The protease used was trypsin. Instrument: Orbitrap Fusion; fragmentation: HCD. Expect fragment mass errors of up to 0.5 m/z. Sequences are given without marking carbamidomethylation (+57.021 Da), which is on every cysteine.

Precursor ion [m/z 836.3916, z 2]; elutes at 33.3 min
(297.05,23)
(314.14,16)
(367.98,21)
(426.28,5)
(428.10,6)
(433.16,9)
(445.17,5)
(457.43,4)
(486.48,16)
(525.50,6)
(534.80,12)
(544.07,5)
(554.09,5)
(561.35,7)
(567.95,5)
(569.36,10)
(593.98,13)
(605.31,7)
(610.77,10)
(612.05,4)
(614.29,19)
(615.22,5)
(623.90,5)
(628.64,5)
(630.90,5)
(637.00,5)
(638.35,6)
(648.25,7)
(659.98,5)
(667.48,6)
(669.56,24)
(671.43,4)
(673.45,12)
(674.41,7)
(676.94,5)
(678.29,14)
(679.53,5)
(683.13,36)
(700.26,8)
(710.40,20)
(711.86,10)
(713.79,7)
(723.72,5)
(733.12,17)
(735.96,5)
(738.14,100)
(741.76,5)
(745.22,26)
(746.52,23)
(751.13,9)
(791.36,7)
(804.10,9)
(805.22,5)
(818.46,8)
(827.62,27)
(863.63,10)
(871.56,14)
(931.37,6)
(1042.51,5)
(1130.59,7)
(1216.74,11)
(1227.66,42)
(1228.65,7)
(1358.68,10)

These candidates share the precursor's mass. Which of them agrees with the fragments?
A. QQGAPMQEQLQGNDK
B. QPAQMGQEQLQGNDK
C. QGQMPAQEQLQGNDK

QGQMPAQEQLQGNDK, listed as C. Matched b and y ions by option: 8 for A, 8 for B and 12 for C.

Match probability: 99%
Labelled peaks:
1227.66,y_11+
827.62,parent-H2O++
297.05,b_3-NH3+
614.29,y_11++
314.14,b_3+
1358.68,y_12+
433.16,y_4+
1130.59,y_10+
1228.65,y_11+ isotope
561.35,y_5+
931.37,y_8+
428.10,b_4-NH3+
1042.51,y_9-NH3+
445.17,b_4+